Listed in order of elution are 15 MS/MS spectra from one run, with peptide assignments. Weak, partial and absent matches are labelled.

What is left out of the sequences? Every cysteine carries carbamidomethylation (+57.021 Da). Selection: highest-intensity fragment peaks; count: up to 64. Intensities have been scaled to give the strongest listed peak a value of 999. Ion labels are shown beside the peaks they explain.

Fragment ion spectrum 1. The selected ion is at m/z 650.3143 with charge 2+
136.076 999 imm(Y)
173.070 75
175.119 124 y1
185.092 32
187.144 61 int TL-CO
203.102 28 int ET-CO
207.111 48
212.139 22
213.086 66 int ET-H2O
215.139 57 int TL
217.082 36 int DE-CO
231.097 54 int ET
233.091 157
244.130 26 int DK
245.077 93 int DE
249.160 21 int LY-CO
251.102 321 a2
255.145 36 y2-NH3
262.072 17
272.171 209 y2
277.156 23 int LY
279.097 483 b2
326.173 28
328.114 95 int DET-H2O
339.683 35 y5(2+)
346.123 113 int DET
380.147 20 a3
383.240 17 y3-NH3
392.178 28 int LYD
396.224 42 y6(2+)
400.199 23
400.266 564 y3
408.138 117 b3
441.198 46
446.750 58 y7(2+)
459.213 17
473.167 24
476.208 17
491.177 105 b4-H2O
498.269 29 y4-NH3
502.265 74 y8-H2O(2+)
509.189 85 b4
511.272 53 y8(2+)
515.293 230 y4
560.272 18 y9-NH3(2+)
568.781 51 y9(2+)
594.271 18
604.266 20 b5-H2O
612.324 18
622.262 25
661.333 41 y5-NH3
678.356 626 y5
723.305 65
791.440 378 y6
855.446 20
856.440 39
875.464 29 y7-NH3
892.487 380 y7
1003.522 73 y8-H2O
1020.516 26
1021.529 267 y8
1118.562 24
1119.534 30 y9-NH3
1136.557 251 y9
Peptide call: YDETLYDKPR
Confidence: 0.99
Other contenders: -
Share of listed intensity explained: 90%
Taxon: Cupriavidus metallidurans
Stretches of unproven order: none

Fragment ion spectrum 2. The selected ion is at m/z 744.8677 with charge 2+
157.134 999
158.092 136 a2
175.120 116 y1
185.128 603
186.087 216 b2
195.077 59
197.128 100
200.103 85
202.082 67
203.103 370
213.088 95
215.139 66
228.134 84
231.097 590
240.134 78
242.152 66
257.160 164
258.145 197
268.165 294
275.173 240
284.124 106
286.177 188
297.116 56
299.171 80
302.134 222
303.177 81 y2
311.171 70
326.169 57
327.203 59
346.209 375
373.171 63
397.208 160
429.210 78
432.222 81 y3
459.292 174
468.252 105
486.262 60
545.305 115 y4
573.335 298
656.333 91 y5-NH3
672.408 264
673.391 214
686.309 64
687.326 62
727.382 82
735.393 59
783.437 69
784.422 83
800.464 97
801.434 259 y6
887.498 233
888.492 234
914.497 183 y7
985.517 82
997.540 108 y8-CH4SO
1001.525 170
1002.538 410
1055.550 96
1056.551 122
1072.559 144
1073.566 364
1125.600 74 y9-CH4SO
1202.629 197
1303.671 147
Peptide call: NANQM[+15.9949]LQQLEQR
Confidence: 0.90
Other contenders: -
Share of listed intensity explained: 13%
Taxon: Cupriavidus metallidurans
Stretches of unproven order: N1-A2, N3-M5
Probable co-eluting peptide: ALTEANSQVNLAQK, 2+, precursor 743.90. Ions: 185.128 = b2, 275.173 = y2, 286.177 = b3, 346.209 = y3, 459.292 = y4, 573.335 = y5, 672.408 = y6, 800.464 = y7, 887.498 = y8

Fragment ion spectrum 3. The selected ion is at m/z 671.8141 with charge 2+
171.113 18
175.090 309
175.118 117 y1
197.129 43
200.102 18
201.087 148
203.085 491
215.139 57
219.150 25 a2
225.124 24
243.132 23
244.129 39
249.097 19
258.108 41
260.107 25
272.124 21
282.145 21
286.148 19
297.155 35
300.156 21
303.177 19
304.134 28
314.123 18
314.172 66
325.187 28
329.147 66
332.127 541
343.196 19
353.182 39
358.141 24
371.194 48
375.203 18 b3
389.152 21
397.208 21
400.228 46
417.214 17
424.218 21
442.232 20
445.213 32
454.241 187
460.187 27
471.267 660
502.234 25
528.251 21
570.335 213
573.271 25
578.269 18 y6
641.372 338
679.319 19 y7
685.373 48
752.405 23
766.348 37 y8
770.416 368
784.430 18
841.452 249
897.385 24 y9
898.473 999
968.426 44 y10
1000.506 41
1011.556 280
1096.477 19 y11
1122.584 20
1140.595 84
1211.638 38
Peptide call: VFQAMSTGMAGSR
Confidence: 0.90
Other contenders: -
Share of listed intensity explained: 5%
Taxon: Cupriavidus metallidurans
Stretches of unproven order: V1-F2, G8-S12
Probable co-eluting peptide: MAELGAEAVPAQR, 2+, precursor 671.84. Ions: 203.085 = b2, 303.177 = y2, 332.127 = b3, 445.213 = b4, 471.267 = y4, 502.234 = b5, 570.335 = y5, 573.271 = b6, 641.372 = y6, 770.416 = y7, 841.452 = y8, 898.473 = y9, 1011.556 = y10, 1140.595 = y11, 1211.638 = y12

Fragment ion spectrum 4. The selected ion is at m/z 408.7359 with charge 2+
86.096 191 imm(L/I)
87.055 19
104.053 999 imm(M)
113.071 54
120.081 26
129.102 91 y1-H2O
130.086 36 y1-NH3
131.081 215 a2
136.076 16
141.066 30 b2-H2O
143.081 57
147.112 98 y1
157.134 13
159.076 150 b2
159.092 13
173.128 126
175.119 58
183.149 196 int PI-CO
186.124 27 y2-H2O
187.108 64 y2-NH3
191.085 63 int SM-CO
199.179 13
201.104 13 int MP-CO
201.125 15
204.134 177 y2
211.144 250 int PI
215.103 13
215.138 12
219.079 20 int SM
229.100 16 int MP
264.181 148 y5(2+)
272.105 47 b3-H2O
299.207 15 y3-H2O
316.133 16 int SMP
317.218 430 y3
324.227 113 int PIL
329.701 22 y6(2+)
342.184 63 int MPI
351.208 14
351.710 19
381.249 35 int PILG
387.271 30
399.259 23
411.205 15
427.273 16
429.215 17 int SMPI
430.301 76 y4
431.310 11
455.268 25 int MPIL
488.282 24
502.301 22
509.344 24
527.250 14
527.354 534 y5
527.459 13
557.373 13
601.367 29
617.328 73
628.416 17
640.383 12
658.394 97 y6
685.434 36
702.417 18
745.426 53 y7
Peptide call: ASMPILGK
Confidence: 0.99
Other contenders: -
Share of listed intensity explained: 83%
Taxon: Cupriavidus metallidurans
Stretches of unproven order: none

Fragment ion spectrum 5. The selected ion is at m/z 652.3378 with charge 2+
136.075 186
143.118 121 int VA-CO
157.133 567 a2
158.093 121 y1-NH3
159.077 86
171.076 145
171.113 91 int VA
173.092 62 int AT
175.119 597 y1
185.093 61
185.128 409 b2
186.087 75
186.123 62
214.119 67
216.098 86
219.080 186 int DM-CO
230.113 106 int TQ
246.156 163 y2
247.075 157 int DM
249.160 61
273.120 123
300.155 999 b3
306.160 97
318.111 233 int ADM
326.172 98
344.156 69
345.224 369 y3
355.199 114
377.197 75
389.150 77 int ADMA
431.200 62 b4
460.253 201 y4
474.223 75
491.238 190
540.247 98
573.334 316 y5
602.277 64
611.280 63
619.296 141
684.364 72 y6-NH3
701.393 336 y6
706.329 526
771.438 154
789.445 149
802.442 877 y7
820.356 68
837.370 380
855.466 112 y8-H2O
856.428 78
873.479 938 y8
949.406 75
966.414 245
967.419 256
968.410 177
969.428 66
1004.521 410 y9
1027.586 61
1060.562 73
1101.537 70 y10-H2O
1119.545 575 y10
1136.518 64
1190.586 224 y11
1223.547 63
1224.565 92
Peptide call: LADMATQIDVAR
Confidence: 0.99
Other contenders: -
Share of listed intensity explained: 65%
Taxon: Cupriavidus metallidurans
Stretches of unproven order: none
Probable co-eluting peptide: ASNAGGVATSGLEMSQNAMR, 3+, precursor 651.30. Ions: 159.077 = b2, 273.120 = b3, 306.160 = y2, 344.156 = b4, 377.197 = y3, 491.238 = y4, 619.296 = y5, 706.329 = y6, 837.370 = y7, 966.414 = y8, 1136.518 = y10, 1223.547 = y11

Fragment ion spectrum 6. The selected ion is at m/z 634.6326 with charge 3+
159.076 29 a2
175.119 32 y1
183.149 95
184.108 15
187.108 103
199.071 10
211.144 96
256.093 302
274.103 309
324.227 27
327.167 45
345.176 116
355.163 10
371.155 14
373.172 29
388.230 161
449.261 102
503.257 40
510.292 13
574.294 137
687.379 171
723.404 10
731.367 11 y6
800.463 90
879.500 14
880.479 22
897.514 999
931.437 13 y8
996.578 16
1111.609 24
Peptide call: ADM[+15.9949]DALPLQEANTFGHR
Confidence: 0.60
Other contenders: -
Probable co-eluting peptide: GTDVPLIADGGVR, 2+, precursor 635.34. Ions: 274.103 = b3, 373.172 = b4, 388.230 = y4, 503.257 = y5, 574.294 = y6, 687.379 = y7, 800.463 = y8, 897.514 = y9, 996.578 = y10, 1111.609 = y11

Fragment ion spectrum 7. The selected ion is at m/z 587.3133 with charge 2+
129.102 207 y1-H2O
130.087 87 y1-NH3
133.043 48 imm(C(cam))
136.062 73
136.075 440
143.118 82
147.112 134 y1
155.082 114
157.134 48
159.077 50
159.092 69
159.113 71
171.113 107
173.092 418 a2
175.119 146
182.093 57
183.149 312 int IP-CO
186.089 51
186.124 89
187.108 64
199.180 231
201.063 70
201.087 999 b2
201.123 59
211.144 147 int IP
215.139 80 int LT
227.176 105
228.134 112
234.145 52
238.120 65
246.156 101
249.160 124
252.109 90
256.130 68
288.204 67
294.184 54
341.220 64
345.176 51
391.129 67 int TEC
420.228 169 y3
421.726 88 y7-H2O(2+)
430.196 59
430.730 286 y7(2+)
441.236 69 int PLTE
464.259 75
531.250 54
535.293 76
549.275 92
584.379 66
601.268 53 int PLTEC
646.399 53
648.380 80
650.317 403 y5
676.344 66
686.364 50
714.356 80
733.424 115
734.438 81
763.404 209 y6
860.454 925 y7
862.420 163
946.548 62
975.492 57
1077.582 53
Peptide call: AEIPLTECLK
Confidence: 0.99
Other contenders: -
Share of listed intensity explained: 54%
Taxon: Cupriavidus metallidurans
Stretches of unproven order: A1-E2, T6-E7, C8-L9

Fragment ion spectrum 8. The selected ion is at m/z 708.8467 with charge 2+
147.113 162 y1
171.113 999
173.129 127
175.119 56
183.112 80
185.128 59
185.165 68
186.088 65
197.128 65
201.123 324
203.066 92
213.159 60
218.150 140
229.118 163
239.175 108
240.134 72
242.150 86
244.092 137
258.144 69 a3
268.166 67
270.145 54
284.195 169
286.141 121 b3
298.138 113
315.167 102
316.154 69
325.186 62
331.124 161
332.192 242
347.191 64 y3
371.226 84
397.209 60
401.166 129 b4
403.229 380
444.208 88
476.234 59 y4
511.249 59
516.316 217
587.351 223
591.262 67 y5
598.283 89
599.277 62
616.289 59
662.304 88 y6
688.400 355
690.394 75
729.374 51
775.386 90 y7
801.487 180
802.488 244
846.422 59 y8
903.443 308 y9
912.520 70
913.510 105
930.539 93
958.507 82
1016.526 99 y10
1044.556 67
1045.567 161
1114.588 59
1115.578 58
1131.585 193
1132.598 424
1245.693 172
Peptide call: GDLDLGALADEAEK
Confidence: 0.98
Other contenders: -
Share of listed intensity explained: 15%
Taxon: Cupriavidus metallidurans
Stretches of unproven order: G1-L3, A12-E13
Probable co-eluting peptide: AVLSDQLTALANAK, 2+, precursor 707.90. Ions: 171.113 = b2, 218.150 = y2, 284.195 = b3, 332.192 = y3, 403.229 = y4, 516.316 = y5, 587.351 = y6, 688.400 = y7, 801.487 = y8

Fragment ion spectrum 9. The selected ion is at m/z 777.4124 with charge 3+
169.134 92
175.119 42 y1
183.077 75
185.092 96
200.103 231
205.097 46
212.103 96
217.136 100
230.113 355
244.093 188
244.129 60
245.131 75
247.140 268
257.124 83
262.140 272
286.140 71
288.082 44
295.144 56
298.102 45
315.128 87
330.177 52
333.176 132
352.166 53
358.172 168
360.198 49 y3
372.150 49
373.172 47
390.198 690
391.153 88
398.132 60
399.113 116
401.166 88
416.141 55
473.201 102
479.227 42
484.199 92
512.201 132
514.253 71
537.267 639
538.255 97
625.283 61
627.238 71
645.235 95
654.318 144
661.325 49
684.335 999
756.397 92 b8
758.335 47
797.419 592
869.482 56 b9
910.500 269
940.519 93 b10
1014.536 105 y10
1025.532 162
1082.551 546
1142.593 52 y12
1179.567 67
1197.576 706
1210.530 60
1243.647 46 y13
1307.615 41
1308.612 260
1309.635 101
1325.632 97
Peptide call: RAELASAGIAFTGAGGEAQLVANR
Confidence: 0.90
Other contenders: -
Share of listed intensity explained: 5%
Taxon: Cupriavidus metallidurans
Stretches of unproven order: R1-G8, G13-A14, G15-V21, A22-N23
Probable co-eluting peptide: TGAQDGDIIFFGADK, 2+, precursor 777.88. Ions: 230.113 = b3, 262.140 = y2, 333.176 = y3, 358.172 = b4, 390.198 = y4, 473.201 = b5, 537.267 = y5, 684.335 = y6, 758.335 = b8, 797.419 = y7, 910.500 = y8, 1025.532 = y9, 1082.551 = y10, 1197.576 = y11, 1325.632 = y12

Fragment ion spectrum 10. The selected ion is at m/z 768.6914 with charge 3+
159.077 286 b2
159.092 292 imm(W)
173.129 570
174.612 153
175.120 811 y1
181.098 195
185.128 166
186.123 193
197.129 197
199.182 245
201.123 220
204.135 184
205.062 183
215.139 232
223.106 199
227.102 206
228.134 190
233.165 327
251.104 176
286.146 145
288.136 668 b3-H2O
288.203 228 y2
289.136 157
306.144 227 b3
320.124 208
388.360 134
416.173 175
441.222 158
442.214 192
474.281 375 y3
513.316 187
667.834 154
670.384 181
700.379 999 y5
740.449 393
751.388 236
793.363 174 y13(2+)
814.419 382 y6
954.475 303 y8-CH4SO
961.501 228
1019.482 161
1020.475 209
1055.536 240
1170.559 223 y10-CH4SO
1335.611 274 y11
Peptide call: GTFITAQSYTDTGM[+15.9949]NPEWLR
Confidence: 0.90
Other contenders: -
Share of listed intensity explained: 44%
Taxon: Cupriavidus metallidurans
Stretches of unproven order: G1-T2, I4-Q7, S8-Y9, T10-M14, P16-E17

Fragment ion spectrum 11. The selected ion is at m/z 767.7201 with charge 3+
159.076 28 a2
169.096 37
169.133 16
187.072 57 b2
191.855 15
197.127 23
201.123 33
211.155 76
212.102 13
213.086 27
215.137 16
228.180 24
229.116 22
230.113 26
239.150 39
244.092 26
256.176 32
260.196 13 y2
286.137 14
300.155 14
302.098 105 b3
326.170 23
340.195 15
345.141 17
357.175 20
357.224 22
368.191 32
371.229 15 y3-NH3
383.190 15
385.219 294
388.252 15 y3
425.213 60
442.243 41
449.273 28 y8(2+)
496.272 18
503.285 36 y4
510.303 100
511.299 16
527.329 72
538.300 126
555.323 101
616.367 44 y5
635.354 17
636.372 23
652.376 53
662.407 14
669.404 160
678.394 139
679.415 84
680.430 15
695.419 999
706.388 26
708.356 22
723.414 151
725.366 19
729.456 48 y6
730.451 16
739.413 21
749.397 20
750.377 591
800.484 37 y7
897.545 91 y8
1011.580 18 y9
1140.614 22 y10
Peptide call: GEDITQDTSTLENPAILDQLK
Confidence: 0.90
Other contenders: -
Share of listed intensity explained: 13%
Taxon: Cupriavidus metallidurans
Stretches of unproven order: G1-E2, I4-L11, L20-K21

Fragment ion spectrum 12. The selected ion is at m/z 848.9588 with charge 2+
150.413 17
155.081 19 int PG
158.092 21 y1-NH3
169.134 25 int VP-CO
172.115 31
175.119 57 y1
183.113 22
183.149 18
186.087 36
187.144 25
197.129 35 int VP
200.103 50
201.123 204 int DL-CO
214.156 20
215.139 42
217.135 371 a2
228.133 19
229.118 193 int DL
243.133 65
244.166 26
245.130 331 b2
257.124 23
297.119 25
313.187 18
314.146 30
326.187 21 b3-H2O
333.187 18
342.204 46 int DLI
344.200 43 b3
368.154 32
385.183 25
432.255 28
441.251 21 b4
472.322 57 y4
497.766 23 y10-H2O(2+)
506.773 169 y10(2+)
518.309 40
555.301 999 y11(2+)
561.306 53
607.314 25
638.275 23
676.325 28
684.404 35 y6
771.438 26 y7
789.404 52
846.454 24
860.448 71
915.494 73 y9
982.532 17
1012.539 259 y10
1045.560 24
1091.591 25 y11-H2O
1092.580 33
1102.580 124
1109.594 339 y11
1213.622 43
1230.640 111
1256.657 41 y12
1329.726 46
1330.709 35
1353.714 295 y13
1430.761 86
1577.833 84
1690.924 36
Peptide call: MIVPFPPGSSPDLIAR
Confidence: 0.99
Other contenders: -
Share of listed intensity explained: 71%
Taxon: Cupriavidus metallidurans
Stretches of unproven order: M1-I2, G8-S9, P11-D12, L13-A15

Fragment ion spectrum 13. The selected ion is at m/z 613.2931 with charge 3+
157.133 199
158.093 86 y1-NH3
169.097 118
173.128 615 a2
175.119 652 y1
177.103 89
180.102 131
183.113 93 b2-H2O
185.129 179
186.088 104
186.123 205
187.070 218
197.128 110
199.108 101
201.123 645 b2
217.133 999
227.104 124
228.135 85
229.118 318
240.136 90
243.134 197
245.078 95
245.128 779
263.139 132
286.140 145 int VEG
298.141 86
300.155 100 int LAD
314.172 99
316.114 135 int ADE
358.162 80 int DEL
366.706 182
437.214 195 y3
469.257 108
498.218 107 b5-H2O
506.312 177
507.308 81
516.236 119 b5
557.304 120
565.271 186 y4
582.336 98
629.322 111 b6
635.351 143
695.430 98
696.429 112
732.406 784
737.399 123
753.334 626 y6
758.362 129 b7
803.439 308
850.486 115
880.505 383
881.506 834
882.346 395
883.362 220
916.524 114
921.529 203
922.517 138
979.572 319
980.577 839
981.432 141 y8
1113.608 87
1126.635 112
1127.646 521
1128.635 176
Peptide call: SLADELEVVEGMQFDR
Confidence: 0.99
Other contenders: -
Share of listed intensity explained: 27%
Taxon: Cupriavidus metallidurans
Stretches of unproven order: S1-L2, A3-E5, V9-E10, G11-M12, F14-D15

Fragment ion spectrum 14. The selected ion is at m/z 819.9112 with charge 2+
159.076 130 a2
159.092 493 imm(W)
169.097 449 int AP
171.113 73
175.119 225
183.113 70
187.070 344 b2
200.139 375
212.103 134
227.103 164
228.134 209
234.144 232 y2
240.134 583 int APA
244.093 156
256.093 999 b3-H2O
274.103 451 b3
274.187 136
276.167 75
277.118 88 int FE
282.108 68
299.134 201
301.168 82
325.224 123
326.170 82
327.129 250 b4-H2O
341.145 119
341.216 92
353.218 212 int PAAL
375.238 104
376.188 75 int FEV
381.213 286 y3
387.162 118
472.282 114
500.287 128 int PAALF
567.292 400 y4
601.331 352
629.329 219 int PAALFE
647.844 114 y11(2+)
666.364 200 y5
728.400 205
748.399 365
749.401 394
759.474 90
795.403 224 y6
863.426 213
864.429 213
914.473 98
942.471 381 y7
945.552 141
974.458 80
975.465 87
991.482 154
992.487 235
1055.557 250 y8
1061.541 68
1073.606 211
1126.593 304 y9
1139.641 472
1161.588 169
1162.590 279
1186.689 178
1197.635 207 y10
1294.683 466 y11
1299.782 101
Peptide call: ADSAPAALFEVWFSK
Confidence: 0.99
Other contenders: -
Share of listed intensity explained: 52%
Taxon: Cupriavidus metallidurans
Stretches of unproven order: A1-D2, S14-K15
Probable co-eluting peptide: NLLGFYEAGDLVGIQDFPEVTR, 3+, precursor 818.42. Ions: 175.119 = y1, 228.134 = b2, 276.167 = y2, 341.216 = b3, 375.238 = y3, 601.331 = y5, 748.399 = y6, 863.426 = y7, 991.482 = y8, 1161.588 = y10

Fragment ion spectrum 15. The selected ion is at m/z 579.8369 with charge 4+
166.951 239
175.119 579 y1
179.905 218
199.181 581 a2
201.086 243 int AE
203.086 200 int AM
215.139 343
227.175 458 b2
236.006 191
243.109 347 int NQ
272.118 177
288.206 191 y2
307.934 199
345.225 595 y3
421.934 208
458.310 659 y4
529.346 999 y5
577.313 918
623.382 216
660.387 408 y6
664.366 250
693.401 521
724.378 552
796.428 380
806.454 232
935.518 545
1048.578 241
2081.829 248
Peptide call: IINQLLAGVHIAAAAEAMALGLR
Confidence: 0.90
Other contenders: -
Share of listed intensity explained: 48%
Taxon: Cupriavidus metallidurans
Stretches of unproven order: N3-A17

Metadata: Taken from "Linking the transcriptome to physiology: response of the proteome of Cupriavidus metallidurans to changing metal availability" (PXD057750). The sample is from Cupriavidus metallidurans CH34. Ultrasonication, ultracentrifugation into soluble and membrane fractions, SP3 digestion with trypsin/Lys-C, C18 cleanup; 180 min nanoLC gradient, Orbitrap Exploris 480 with FAIMS, label-free. Sample conditions: medium: Tris-buffered mineral salt medium with sodium gluconate. The proteins were cleaved with trypsin. Spectra were acquired by HCD fragmentation; the instrument was Orbitrap Exploris 480.